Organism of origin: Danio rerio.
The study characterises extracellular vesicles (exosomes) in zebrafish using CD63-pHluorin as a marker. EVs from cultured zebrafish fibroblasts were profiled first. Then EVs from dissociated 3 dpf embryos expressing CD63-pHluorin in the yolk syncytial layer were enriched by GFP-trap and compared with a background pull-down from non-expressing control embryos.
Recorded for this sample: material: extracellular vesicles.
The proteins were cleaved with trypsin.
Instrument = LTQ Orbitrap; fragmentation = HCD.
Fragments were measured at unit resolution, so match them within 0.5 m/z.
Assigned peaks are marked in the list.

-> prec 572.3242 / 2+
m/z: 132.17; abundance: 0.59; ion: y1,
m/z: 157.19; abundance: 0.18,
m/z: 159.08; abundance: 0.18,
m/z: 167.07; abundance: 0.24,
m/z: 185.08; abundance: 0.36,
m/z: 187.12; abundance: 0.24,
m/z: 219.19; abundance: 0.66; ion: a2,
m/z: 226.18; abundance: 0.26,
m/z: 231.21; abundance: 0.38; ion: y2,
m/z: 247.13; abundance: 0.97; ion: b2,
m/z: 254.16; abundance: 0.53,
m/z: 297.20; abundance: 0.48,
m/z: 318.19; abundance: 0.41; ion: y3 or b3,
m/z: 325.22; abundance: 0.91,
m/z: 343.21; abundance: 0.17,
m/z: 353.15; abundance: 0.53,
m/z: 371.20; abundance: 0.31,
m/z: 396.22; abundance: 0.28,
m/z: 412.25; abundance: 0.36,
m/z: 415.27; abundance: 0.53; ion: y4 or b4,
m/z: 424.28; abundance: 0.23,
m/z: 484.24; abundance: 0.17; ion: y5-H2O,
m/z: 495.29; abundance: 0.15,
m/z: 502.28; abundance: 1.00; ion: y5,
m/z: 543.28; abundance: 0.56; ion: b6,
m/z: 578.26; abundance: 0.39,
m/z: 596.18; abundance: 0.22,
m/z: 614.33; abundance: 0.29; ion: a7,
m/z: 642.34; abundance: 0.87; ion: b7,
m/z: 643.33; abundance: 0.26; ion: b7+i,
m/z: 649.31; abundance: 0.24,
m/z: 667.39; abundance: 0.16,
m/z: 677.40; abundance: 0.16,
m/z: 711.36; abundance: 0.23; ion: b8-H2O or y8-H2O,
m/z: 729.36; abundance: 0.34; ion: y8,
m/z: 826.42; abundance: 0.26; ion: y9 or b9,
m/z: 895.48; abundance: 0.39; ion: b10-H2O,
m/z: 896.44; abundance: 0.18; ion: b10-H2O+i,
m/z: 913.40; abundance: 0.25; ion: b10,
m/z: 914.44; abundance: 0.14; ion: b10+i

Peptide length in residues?
The peptide is 12 residues long.

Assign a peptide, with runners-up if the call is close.
VFAPAGVSPSVL
Confidence: 0.99
Also possible: none

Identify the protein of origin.
Vitellogenin 2 (vtg2, Q1MTC4), residues 119 to 130.

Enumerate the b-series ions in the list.
b2, b6, b7 and b10.